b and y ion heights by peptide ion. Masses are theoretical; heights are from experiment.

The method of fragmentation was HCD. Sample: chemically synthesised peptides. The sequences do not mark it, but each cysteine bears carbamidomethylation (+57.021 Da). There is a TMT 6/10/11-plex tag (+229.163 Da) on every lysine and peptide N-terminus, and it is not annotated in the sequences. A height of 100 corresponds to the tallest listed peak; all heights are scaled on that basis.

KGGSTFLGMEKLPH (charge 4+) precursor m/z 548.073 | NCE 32
156.077 15 y1
253.130 41 y2
362.239 3 y4++
366.214 2 y3
394.755 1 b4++
426.761 2 y5++
445.279 4 b5++
492.281 1 y6++
518.813 19 b6++
520.792 2 y7++
575.355 14 b7++
577.334 1 y8++
603.866 24 b8++
608.693 77 b11+++
646.388 100 b12+++
669.386 7 b9++
678.739 9 b13+++
723.471 1 y4
733.908 5 b10++
852.514 1 y5

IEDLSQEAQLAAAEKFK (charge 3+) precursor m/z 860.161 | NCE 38
343.254 33 b1
376.276 38 y1
440.805 27 y3++
472.297 27 b2
505.326 14 y4++
523.344 31 y2
540.845 23 y5++
576.363 27 y6++
587.324 100 b3
611.882 28 y7++
668.424 20 y8++
700.408 53 b4
732.453 11 y9++
767.971 18 y10++
787.440 36 b5
832.493 8 y11++
880.602 18 y3
896.522 4 y12++
915.498 27 b6
940.038 10 y13++
996.580 15 y14++
1009.645 17 y4
1028.570 9 b15++
1044.541 29 b7
1054.094 5 y15++
1080.682 27 y5
1102.104 4 b16++
1115.578 25 b8
1118.615 8 y16++
1151.719 30 y6
1222.756 31 y7
1243.637 18 b9
1335.840 13 y8
1356.721 7 b10
1427.758 5 b11
1463.899 5 y9
1498.795 3 b12
1534.936 4 y10
1569.832 2 b13
1663.978 2 y11
1698.875 2 b14

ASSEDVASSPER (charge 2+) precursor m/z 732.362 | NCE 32
175.119 42 y1
301.207 28 b1
388.239 10 b2
401.214 11 y3
475.271 6 b3
488.246 7 y4
575.278 7 y5
604.314 12 b4
646.315 10 y6
719.341 100 b5
745.384 95 y7
818.409 18 b6
860.411 13 y8
889.446 20 b7
976.478 17 b8
989.453 6 y9
1063.510 29 b9
1076.485 12 y10
1163.517 34 y11
1289.606 26 b11

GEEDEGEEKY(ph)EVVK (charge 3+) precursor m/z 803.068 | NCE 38
287.192 15 b1
376.276 100 y1
416.234 25 b2
475.344 39 y2
545.277 20 b3
574.413 23 y3
652.375 22 y6++
660.304 73 b4
703.455 14 y4
716.896 6 y7++
731.359 20 b9++
781.418 5 y8++
789.346 20 b5
809.928 20 y9++
846.368 8 b6
852.874 6 b10++
874.450 10 y10++
917.395 19 b11++
931.963 6 y11++
946.485 9 y5
966.929 13 b12++
975.410 16 b7
996.484 2 y12++
1016.464 10 b13++
1104.453 10 b8

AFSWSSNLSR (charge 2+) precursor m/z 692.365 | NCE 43
175.119 100 y1
262.151 18 y2
301.207 69 b1
375.235 8 y3
448.276 37 b2
535.308 47 b3
576.310 7 y5
663.342 11 y6
721.387 20 b4
808.419 14 b5
849.421 7 y7
895.451 13 b6
936.453 14 y8
1009.494 14 b7
1083.522 8 y9
1209.610 13 b9

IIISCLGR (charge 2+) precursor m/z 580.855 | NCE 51
175.119 68 y1
232.140 14 y2
343.254 100 b1
345.224 9 y3
456.338 94 b2
505.255 5 y4
569.422 34 b3
592.287 9 y5
656.454 15 b4
705.371 8 y6
818.455 7 y7

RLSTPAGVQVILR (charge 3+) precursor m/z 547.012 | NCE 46
175.119 100 y1
193.639 25 b1++
201.147 2 y3++
250.181 3 b2++
250.681 1 y4++
288.203 24 y2
293.697 8 b3++
386.271 14 b1
392.756 10 y7++
401.287 27 y3
428.274 20 y8++
456.777 62 b7++
499.355 4 b2
500.355 36 y4
506.311 30 b8++
570.340 42 b9++
570.840 22 y11++
586.387 7 b3
619.875 2 b10++
627.382 7 y12++
628.414 43 y5
687.435 9 b4
727.482 11 y6
784.488 40 b5
855.525 37 b6
912.546 32 b7
952.594 24 y9
1011.615 12 b8
1139.673 4 b9
1140.674 6 y11
1253.758 2 y12

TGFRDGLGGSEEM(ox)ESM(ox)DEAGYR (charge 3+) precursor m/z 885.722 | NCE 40
175.119 64 y1
331.218 17 b1
338.182 10 y2
346.208 9 b4++
388.239 11 b2
395.204 24 y3
403.722 39 b5++
432.232 6 b6++
466.241 71 y4
488.774 6 b7++
517.285 5 b8++
535.308 16 b3
545.796 7 b9++
589.312 11 b10++
595.283 100 y5
653.833 35 b11++
691.409 3 b4
710.310 24 y6
718.354 44 b12++
791.872 5 b13++
806.436 17 b5
856.393 3 b14++
944.378 3 y8
1033.563 3 b8
1095.462 4 b18++
1306.659 5 b11
1435.702 4 b12

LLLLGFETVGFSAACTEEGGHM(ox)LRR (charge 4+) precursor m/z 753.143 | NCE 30
175.119 2 y1
343.254 1 b1
444.304 3 y3
456.338 3 b2
569.422 14 b3
601.291 1 y10++
681.306 2 y11++
682.506 20 b4
716.825 7 y12++
739.528 37 b5
795.859 20 y14++
842.441 1 y7
869.393 21 y15++
886.596 17 b6
897.904 100 y16++
947.438 20 y17++
997.962 18 y18++
1015.639 14 b7
1062.484 7 y19++
1116.687 11 b8
1272.776 2 b10

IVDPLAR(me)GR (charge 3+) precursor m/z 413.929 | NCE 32
175.119 1 y1
232.140 1 y2
342.219 100 y6++
343.254 4 b1
442.323 3 b2
557.350 35 b3
654.402 1 b4

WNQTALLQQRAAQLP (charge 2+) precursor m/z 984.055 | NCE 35
116.071 10 y1
229.155 7 y2
416.250 46 b1
530.292 27 b2
655.389 6 y6
658.351 24 b3
734.915 15 b10++
759.399 23 b4
770.433 6 b11++
783.447 10 y7
805.952 21 b12++
830.436 34 b5
869.981 100 b13++
911.506 16 y8
926.523 61 b14++
943.520 45 b6
1024.590 17 y9
1056.604 28 b7
1137.674 14 y10
1184.662 16 b8
1208.711 19 y11
1309.759 18 y12
1312.721 3 b9
1437.817 11 y13
1551.860 23 y14
1738.955 6 b13

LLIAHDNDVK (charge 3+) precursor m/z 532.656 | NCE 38
343.254 42 b1
376.276 84 y1
389.263 25 b5++
446.776 58 b6++
456.338 84 b2
475.344 72 y2
478.754 22 y6++
503.798 12 b7++
514.272 4 y7++
561.311 31 b8++
569.422 79 b3
570.814 1 y8++
590.371 21 y3
610.845 2 b9++
627.356 1 y9++
640.460 100 b4
704.414 29 y4
777.518 2 b5
819.441 31 y5
892.545 1 b6
956.500 4 y6
1027.537 2 y7
1121.615 1 b8